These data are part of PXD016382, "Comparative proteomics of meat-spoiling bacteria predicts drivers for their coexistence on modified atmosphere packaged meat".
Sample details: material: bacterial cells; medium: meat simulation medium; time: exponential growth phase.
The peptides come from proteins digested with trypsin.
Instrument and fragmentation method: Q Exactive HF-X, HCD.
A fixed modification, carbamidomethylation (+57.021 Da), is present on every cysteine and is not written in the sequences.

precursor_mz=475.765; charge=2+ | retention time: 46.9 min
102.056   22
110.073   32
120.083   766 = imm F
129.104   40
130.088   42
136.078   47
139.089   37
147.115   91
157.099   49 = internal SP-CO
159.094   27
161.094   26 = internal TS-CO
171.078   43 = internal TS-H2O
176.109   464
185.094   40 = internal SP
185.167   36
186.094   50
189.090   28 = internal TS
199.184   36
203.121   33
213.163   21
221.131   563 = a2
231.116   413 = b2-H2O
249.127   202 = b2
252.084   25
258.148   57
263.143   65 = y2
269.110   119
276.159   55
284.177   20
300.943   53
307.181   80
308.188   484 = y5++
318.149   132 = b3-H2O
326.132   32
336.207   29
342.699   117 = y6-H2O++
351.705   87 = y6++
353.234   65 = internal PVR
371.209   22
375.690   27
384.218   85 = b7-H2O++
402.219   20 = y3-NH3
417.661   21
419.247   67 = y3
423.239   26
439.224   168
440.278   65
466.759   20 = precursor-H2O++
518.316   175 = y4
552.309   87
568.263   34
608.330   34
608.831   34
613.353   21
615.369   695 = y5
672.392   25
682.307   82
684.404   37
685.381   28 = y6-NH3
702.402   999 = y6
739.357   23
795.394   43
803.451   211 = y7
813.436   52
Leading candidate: FTSPVRPF (prob. 99%)
Mods: none; Molecular formula: C46H67N11O11; Bonds covered: 6 of 7; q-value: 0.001; Cleavage: one end was not made by the enzyme